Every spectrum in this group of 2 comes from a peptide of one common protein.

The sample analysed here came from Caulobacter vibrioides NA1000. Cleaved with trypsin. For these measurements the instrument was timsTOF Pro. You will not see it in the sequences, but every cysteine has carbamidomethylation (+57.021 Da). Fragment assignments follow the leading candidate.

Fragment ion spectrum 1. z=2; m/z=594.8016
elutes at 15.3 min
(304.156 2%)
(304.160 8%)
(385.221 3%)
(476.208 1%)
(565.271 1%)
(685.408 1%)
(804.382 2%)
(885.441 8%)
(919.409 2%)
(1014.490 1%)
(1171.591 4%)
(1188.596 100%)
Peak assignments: 304.16 [y2], 476.21 [y4], 804.38 [y7], 919.41 [y8], 385.22 [b3], 885.44 [b8], 1014.49 [b9], 1188.60 [p]
Suggested sequence: LRDSQLGDER
Confidence: confident

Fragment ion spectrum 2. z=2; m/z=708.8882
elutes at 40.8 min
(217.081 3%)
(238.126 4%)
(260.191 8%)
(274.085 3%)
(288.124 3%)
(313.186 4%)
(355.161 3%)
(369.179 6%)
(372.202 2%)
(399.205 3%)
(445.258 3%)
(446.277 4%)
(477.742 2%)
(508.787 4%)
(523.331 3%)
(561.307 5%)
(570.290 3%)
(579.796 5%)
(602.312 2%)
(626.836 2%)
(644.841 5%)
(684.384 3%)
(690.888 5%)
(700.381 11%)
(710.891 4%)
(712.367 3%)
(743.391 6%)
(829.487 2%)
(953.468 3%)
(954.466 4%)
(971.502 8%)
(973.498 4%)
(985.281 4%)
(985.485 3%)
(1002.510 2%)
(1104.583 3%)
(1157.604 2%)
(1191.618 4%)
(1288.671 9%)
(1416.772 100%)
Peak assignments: 446.28 [y3], 561.31 [y4], 1104.58 [y9], 1191.62 [y10], 1288.67 [y11], 644.84 [y11++], 313.19 [b3], 743.39 [b7], 372.20 [b7++], 971.50 [b9], 1157.60 [b10], 954.47 [b9-NH3], 477.74 [b9-NH3++], 570.29 [b10-H2O++], 626.84 [b11-H2O++], 700.38 [p-NH3++], 1416.77 [p]
Suggested sequence: KPSTSELLDWLK
Confidence: confident

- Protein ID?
  ATP-dependent protease subunit (CCNA_01522, A0A0H3C7K1).

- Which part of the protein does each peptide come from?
  LRDSQLGDER (80-89), KPSTSELLDWLK (222-233).

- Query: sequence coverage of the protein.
  They account for 22 of the protein's 289 residues (8%).